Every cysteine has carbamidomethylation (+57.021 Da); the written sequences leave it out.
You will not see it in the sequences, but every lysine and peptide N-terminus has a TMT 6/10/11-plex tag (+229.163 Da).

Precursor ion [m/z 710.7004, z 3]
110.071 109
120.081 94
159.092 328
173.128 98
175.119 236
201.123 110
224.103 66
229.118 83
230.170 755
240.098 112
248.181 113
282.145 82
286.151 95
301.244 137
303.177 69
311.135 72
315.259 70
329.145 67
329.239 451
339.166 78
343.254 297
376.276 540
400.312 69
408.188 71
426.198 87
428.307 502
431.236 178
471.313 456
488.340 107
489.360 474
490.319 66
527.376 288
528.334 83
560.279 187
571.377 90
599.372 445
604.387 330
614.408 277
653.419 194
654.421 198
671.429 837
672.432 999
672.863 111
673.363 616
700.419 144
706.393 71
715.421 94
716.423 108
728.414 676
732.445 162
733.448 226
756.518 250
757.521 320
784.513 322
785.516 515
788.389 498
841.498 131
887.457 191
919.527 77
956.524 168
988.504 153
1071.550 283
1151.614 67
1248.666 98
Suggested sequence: LQQELDDATVDLEQQR (confidence 99%)
Modifications: only the fixed ones | Formula: C86[13C]4H149N24[15N]O34 | Cleavages seen: 15 of 15 | Order not fixed by the main ion series: none
Matched peaks: 175.119 (y1) | 230.170 (whole tag) | 286.151 (y2-NH3) | 303.177 (y2) | 315.259 (a1) | 343.254 (b1) | 431.236 (y3) | 471.313 (b2) | 560.279 (y4) | 571.377 (a3) | 599.372 (b3) | 673.363 (y5) | 700.419 (a4) | 728.414 (b4) | 788.389 (y6) | 841.498 (b5) | 887.457 (y7) | 956.524 (b6) | 988.504 (y8) | 1071.550 (b7)
Likely interfering peptide: VVVSGLPPSGSWQDLK/3 at m/z 709.75, with 376.276 (y1) | 428.307 (b2) | 489.360 (y2) | 527.376 (b3) | 604.387 (y3) | 614.408 (b4) | 671.429 (b5) | 732.445 (y4) | 784.513 (b6)

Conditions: Origin (species): Sus scrofa domesticus. Sample conditions: material: lung tissue; tmt mix: control and hydrogen sulfide inhalation lung samples; fraction: fraction 4. The sample was digested using trypsin. Fragmentation: HCD; instrument: Orbitrap Fusion Lumos.